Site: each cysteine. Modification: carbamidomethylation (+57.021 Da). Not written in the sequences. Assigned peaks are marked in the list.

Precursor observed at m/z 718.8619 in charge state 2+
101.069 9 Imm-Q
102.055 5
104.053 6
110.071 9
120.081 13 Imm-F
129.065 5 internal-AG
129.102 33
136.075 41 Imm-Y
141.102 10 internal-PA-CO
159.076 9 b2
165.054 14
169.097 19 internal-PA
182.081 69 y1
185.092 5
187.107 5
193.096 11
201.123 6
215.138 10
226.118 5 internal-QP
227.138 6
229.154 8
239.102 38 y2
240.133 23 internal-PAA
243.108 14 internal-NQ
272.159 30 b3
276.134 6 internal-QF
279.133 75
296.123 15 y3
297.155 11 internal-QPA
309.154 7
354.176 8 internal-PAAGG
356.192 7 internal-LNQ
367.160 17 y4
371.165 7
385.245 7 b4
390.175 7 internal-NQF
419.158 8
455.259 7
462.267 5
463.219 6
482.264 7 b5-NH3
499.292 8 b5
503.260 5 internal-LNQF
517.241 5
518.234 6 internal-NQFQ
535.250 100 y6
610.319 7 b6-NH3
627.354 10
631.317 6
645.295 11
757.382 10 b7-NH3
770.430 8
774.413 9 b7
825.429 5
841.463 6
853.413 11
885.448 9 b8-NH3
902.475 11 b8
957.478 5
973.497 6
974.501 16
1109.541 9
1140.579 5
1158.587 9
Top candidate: SAILNQFQPAAGGY
Assignment confidence: 0.99
Mods: none | Molecular formula: C65H97N17O20 | Precursor mass error: -0.2 ppm | Matched intensity: 61% | Bond coverage: 10 of 13 | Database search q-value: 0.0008 | Organism: Mus musculus | Stretches of unproven order: S1-A2, Q6-F7, P9-A10

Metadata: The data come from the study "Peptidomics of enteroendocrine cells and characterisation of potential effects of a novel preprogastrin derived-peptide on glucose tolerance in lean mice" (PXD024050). The analysed material came from Mus musculus. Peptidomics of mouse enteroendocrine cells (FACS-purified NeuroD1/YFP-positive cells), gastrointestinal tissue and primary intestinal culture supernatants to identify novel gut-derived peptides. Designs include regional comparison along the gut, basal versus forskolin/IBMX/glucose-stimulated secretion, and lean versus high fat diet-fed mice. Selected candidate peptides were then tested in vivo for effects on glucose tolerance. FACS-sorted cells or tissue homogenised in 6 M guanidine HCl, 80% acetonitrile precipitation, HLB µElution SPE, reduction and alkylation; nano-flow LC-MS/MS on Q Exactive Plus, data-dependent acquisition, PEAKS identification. No protease step here; the peptides were measured undigested.